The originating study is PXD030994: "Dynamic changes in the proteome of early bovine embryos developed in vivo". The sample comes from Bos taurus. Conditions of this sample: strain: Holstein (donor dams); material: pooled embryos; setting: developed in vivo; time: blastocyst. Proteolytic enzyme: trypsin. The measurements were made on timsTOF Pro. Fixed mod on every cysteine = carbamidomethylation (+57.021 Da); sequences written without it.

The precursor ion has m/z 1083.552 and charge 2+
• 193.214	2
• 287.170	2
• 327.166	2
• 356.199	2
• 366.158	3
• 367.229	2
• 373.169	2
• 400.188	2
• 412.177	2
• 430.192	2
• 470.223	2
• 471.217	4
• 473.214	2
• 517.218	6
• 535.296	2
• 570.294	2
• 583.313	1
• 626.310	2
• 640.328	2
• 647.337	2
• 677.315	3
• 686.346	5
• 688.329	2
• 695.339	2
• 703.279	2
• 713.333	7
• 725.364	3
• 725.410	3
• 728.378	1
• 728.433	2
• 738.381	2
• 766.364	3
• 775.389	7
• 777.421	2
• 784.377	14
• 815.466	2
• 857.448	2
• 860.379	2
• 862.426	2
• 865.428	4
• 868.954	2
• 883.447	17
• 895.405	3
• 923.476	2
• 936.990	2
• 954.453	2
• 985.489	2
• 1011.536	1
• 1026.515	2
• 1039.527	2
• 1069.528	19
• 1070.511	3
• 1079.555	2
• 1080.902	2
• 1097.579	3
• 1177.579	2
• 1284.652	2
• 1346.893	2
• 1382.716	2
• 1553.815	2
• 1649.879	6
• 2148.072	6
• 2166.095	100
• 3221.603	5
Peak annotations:
y6	647.337
y8 +GA	775.389
y10 +FF	1069.528
y13 +VTI	1382.716
y16 +PVA	1649.879
y17 2+ +S	868.954
y20 2+ +GLD	1011.536
b5	430.192
b6 +S	517.218
b8 +PV	713.333
b9 +A	784.377
b10 +V	883.447
b12 +TI	1097.579
b5-H2O	412.177
b8-H2O	695.339
b9-H2O	766.364
b10-H2O	865.428
b12-H2O	1079.555
prec	2166.095
PVAV internal	367.229
SGLD internal	373.169
Suggested sequence: GSGLDSPVAVTIFFGANDSALK
Reliability: very likely, 90%
Modifications: none | Molecular formula: C97H152N24O32 | Intensity explained: 66% | Bonds covered: 9 of 21 | Taxon: Bos taurus | Neutral mass: 2165.089 Da | Stretches of unproven order: G1-S2, G3-D5, P7-V8, T11-I12, G15-A16, N17-K22